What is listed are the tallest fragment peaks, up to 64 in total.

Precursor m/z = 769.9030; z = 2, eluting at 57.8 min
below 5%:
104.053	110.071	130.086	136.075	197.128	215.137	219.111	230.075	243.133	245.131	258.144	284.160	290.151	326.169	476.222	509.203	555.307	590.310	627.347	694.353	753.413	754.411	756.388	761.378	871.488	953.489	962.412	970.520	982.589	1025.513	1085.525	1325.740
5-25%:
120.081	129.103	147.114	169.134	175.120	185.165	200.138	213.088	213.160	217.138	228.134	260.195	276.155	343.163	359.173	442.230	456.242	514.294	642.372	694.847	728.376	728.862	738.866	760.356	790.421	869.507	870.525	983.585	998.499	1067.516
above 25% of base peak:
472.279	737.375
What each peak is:
m/z 147.114: y1
m/z 129.103: y1-H2O
m/z 217.138: a2
m/z 790.421: y7
m/z 359.173: b3
m/z 260.195: y2
m/z 104.053: imm(M)
m/z 136.075: imm(Y)
m/z 130.086: y1-NH3
m/z 590.310: y5
m/z 245.131: b2
m/z 761.378: p-NH3²⁺
m/z 953.489: y8
Peptide call: LMNINYSLTNDLK (90%)
Mods: none | Theoretical neutral mass: 1537.7810 Da | Error: +6.8 ppm | Bond coverage: 7 of 12 | Protein match: Cytochrome B pre-mRNA-processing protein 1 (CBP1, P07252) | Position in protein: 253-265 | Neutral mass: 1537.791 Da
Likely also present: VINDLIVQGIPVEK [z=2] - b2 213.160, y2 276.155, b4 442.230, b5 555.307, y8 869.507, y9 982.589

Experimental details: Sample: Saccharomyces cerevisiae. Recorded for this sample: material: mitochondria; genotype: wild type; method: Orbitrap Exploris 480, DDA positive mode. Digestion protease: trypsin. Spectra were acquired by HCD fragmentation.